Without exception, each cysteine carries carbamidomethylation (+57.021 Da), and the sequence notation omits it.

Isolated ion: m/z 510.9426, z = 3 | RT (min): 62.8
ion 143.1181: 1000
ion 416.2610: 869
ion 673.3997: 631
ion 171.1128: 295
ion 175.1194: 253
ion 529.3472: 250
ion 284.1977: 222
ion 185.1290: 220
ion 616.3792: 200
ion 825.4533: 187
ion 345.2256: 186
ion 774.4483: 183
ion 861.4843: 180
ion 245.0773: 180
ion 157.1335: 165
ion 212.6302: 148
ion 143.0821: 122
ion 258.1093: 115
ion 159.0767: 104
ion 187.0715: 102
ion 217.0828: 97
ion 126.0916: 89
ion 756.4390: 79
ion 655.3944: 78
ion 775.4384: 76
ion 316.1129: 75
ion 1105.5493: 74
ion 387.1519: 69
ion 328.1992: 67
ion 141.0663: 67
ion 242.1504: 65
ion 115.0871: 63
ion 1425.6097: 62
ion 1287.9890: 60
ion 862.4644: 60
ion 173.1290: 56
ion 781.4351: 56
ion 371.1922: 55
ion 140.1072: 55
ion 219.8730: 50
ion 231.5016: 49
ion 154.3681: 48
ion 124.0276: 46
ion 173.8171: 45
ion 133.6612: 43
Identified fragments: 175.12 -> y1 | 345.23 -> y2 | 416.26 -> y3 | 529.35 -> y4 | 616.38 -> y5 | 673.40 -> y6 | 774.45 -> y7 | 861.48 -> y8 | 1105.55 -> y10 | 171.11 -> b2 | 284.20 -> b3 | 328.20 -> y2-NH3 | 655.39 -> y6-H2O | 756.44 -> y7-H2O | 143.12 -> a2 | 115.09 -> int(AA-CO) | 141.07 -> int(TG-H2O) | 143.08 -> int(AA) | 157.13 -> int(LA-CO) | 159.08 -> int(TG) | 185.13 -> int(LA) | 187.07 -> int(AD) | 217.08 -> int(ES) | 242.15 -> int(AK(ac)) | 245.08 -> int(DE) | 258.11 -> int(AAD) | 316.11 -> int(ADE) | 371.19 -> int(LAAD) | 387.15 -> int(AADE) | 126.09 -> imm K(ac)-NH3
Proposed peptides:
#1 GILAADESTGSIAK(ac)R | 99%
Theoretical neutral mass: 1529.8049 Da; Explained intensity: 86%; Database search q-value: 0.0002; Measured neutral mass: 1529.806 Da; Stretches of unproven order: G1-I2, D6-E7

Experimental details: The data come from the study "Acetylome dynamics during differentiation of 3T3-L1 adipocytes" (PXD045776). The sample was obtained from Mus musculus. Sample details: strain: 3T3-L1; material: differentiating adipocyte cells; extract: acetyl-lysine peptide immunoaffinity enrichment. Digest: trypsin. Measurements were performed with Q Exactive HF as the instrument.